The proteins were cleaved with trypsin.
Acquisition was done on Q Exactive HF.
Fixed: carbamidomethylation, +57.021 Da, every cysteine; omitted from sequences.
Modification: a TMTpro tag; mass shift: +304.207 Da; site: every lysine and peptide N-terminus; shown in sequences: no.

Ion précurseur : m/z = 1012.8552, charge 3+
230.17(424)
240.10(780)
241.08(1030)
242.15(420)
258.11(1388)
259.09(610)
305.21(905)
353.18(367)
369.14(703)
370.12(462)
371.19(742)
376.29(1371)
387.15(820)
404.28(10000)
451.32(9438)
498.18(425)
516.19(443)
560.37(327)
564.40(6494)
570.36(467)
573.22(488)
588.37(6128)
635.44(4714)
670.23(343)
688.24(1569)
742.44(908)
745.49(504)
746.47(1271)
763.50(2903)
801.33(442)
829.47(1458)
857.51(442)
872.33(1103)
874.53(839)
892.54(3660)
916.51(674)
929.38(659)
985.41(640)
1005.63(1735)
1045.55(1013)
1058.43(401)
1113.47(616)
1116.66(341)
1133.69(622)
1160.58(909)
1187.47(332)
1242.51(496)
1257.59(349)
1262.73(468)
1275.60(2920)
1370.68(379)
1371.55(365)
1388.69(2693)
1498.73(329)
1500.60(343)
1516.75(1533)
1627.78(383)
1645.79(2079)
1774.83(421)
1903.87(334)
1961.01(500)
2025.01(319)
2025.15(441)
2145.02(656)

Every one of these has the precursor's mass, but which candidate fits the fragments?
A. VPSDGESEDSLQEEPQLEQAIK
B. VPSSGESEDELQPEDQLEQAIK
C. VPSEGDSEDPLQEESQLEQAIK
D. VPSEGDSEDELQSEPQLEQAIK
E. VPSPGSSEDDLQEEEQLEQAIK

It's E: VPSPGSSEDDLQEEEQLEQAIK. Matched b and y ions per candidate: 11 for A, 11 for B, 12 for C, 12 for D and 22 for E.

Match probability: 99%
Ions assigned: y1 +K 451.32, y2 +I 564.40, y3 +A 635.44, y4 +Q 763.50, y5 +E 892.54, y6 +L 1005.63, y7 +Q 1133.69, y8 +E 1262.73, b1 +V 404.28, b3 +PS 588.37, b5 +PG 742.44, b6 +S 829.47, b7 +S 916.51, b8 +E 1045.55, b9 +D 1160.58, b10 +D 1275.60, b11 +L 1388.69, b12 +Q 1516.75, b13 +E 1645.79, b14 +E 1774.83, b15 +E 1903.87, b17 +QL 2145.02, y4-H2O 745.49, y4-NH3 746.47, y5-H2O 874.53, y7-NH3 1116.66, b3-H2O 570.36, b10-H2O 1257.59, b11-H2O 1370.68, b12-H2O 1498.73, b13-H2O 1627.78, a1 376.29, a3 560.37, int. QE-H2O 240.10, int. EE-H2O 241.08, int. LQ 242.15, int. QE 258.11, int. EE 259.09, int. LQE-H2O 353.18, int. QEE-H2O 369.14, int. LQE 371.19, int. QEE 387.15, int. QEEE 516.19, int. PGSSED 573.22, whole tag 305.21